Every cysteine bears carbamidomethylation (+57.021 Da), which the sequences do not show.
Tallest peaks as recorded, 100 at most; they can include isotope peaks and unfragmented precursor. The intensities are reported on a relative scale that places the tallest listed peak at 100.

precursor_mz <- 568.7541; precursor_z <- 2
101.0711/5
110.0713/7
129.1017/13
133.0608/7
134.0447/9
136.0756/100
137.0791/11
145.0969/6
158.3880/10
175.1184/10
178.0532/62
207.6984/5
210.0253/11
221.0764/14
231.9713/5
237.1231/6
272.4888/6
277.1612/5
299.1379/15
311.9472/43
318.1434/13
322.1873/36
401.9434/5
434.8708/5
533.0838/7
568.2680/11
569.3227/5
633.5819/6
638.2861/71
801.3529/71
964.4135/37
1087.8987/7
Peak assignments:
ion	m/z
y1	175.1184
y2	322.1873
y5	638.2861
y6	801.3529
y7	964.4135
b3-H2O	318.1434
a2	145.0969
immonium Y	136.0756
immonium Y isotope	137.0791
Peptide matches: {"ATYYSNDFR": "99%"}
Modifications: none; Calculated mass: 1135.4934 Da; Precursor mass error: +0.2 ppm; Bond coverage: 5 of 8; Source protein: Elongation factor P (efp, P0A6N6); Position in protein: 2-10; Species: Escherichia coli; Measured neutral mass: 1135.494 Da; Order not fixed by the main ion series: A1-T2, S5-D7

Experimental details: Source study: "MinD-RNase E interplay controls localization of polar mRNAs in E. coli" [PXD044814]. In terms of species, the sample is from Escherichia coli. Conditions of this sample: strain: chi1488 (minicell-producing); material: minicells (cell poles); extract: anti-GFP pull-down of MS2-GFP-bound RNA, on-bead tryptic digest. The digesting enzyme was trypsin. Acquisition was done on Q Exactive Plus. The software merged each recognised isotope cluster into one peak at charge 1.